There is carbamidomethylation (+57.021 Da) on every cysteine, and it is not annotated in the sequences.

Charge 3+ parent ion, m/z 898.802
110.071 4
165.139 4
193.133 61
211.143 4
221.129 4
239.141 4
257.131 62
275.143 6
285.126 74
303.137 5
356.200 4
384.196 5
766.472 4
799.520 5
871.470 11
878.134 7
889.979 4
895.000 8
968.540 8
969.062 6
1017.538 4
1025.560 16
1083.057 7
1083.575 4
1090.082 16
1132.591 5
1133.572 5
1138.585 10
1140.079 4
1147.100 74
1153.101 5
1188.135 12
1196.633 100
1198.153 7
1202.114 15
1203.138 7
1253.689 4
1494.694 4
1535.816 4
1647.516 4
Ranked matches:
1. [+42.0106]-M[+15.9949]LVNENFEEYLRALDVNVALRK (prob. 90%)
Mods: acetylation on the N-terminus and oxidation on M1
Calculated monoisotopic mass: 2693.3847 Da
Explained intensity: 57%
Protein's organism: Homo sapiens
Peak assignments:
110.071 4 ?
165.139 4 ?
193.133 61 ?
211.143 4 ?
221.129 4 ?
239.141 4 b2-CH4SO
257.131 62 ?
275.143 6 a2
285.126 74 b2-H2O
303.137 5 b2
356.200 4 ?
384.196 5 b3-H2O
766.472 4 ?
799.520 5 y7
871.470 11 ?
878.134 7 ?
889.979 4 ?
895.000 8 y15++
968.540 8 y16++
969.062 6 ?
1017.538 4 ?
1025.560 16 y17++
1083.057 7 ?
1083.575 4 ?
1090.082 16 y18++
1132.591 5 ?
1133.572 5 ?
1138.585 10 y19-NH3++
1140.079 4 ?
1147.100 74 y19++
1153.101 5 ?
1188.135 12 y20-NH3++
1196.633 100 y20++
1198.153 7 ?
1202.114 15 ?
1203.138 7 ?
1253.689 4 ?
1494.694 4 ?
1535.816 4 ?
1647.516 4 ?

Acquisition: Taxon: Homo sapiens. Digestion was done with trypsin. Fragmentation: HCD.